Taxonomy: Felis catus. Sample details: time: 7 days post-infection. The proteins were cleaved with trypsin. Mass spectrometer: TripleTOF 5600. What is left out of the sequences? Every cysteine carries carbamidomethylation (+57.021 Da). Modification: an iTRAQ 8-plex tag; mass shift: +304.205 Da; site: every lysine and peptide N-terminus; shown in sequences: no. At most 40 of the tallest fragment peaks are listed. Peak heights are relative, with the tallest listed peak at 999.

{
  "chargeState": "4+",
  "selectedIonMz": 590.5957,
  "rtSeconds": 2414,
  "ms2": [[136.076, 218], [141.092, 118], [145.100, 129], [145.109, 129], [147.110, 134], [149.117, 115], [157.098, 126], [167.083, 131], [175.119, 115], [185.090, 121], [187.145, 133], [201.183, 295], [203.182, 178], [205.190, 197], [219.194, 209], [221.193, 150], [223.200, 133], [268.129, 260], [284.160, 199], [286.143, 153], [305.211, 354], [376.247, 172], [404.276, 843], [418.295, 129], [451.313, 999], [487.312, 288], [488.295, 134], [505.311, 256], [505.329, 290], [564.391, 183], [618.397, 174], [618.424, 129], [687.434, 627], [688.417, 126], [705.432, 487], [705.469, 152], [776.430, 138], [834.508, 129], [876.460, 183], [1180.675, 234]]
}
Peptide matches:
1) VTLSFPSTLQTGTGTLK: fairly confident, 90%
Modified residues: only the fixed ones | Theoretical neutral mass: 2358.3620 Da | Precursor mass error: -3.5 ppm | Cleavages seen: 6 of 16 | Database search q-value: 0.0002 | Protein's organism: Felis catus | Observed mass: 2358.354 Da | Order taken from the database: F5-T15
Ion assignments: 185.09 -> int PS, 305.21 -> cleaved tag, 404.28 -> b1, 451.31 -> y1, 487.31 -> b2-H2O, 505.33 -> b2, 564.39 -> y2, 618.42 -> b3, 687.43 -> b4-H2O, 705.43 -> b4, 834.51 -> b5-H2O